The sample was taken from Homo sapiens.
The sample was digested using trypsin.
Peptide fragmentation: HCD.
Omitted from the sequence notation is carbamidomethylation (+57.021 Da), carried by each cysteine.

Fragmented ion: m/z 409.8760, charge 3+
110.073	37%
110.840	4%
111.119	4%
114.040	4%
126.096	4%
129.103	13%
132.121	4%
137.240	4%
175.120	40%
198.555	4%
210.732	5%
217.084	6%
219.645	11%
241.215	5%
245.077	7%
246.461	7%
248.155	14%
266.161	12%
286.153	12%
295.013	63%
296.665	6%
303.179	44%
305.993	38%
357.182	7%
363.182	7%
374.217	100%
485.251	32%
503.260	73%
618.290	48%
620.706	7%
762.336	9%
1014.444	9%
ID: HKTVGSDEAQR
Assignment confidence: confident
Modifications: none | Chemical formula: C49H82N18O19 | Theoretical neutral mass: 1226.6004 Da | Explained intensity: 70% | Taxon: Homo sapiens | Observed mass: 1226.606 Da | Order not shown by the fragments: H1-K2, T3-V4, G5-S6
Assigned peaks: 110.073 (H immonium), 175.120 (y1), 217.084 (int DE-CO), 245.077 (int DE), 248.155 (b2-H2O), 266.161 (b2), 286.153 (y2-NH3), 296.665 (b6-H2O^2+), 303.179 (y2), 363.182 (b7^2+), 374.217 (y3), 485.251 (y4-H2O), 503.260 (y4), 618.290 (y5), 762.336 (y7)